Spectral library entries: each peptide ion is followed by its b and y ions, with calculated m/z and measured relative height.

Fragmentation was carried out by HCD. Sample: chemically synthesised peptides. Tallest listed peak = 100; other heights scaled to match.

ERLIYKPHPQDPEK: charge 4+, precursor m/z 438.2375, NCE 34
147.113 <34.5> "y1"
276.155 <6.3> "y2"
286.151 <16.9> "b2"
357.177 <36.1> "y6++"
373.208 <66.0> "y3"
399.235 <21.7> "b3"
459.914 <35.9> "b11+++"
474.233 <11.6> "y8++"
488.235 <9.9> "y4"
492.265 <6.5> "b12+++"
512.319 <20.1> "b4"
519.298 <100.0> "b8++"
535.279 <7.7> "b13+++"
616.294 <8.6> "y5"
675.382 <19.3> "b5"
689.367 <29.2> "b11++"
713.346 <26.8> "y6"
803.477 <5.1> "b6"

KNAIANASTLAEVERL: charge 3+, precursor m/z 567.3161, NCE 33
132.102 <25.1> "y1"
249.655 <0.6> "b5++"
258.661 <1.1> "y4++"
288.203 <17.1> "y2"
306.677 <6.0> "b6++"
314.182 <4.6> "b3"
342.195 <11.9> "b7++"
358.701 <1.4> "y6++"
385.711 <1.9> "b8++"
415.243 <1.0> "y7++"
417.246 <22.6> "y3"
436.235 <2.8> "b9++"
492.777 <1.1> "b10++"
498.303 <13.1> "b5"
516.314 <46.9> "y4"
612.346 <21.9> "b6"
642.351 <1.1> "b13++"
645.357 <63.1> "y5"
683.383 <15.8> "b7"
716.394 <100.0> "y6"
770.416 <6.2> "b8"
784.923 <2.1> "b15++"
786.423 <3.5> "y15++"
829.478 <20.3> "y7"
871.463 <19.1> "b9"
930.525 <12.4> "y8"
984.547 <3.3> "b10"
1017.557 <4.2> "y9"
1055.584 <1.1> "b11"
1184.627 <1.2> "b12"

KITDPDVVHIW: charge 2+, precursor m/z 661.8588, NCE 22
205.097 <9.8> "y1"
242.186 <9.4> "b2"
318.181 <18.6> "y2"
343.234 <3.4> "b3"
455.240 <10.9> "y3"
458.261 <34.3> "b4"
503.272 <52.1> "b9++"
554.309 <4.0> "y4"
559.814 <100.0> "b10++"
670.341 <5.1> "b6"
769.409 <2.6> "b7"
865.457 <36.6> "y7"
868.477 <14.3> "b8"
980.484 <5.8> "y8"
1005.536 <20.7> "b9"
1081.531 <30.5> "y9"
1194.615 <11.5> "y10"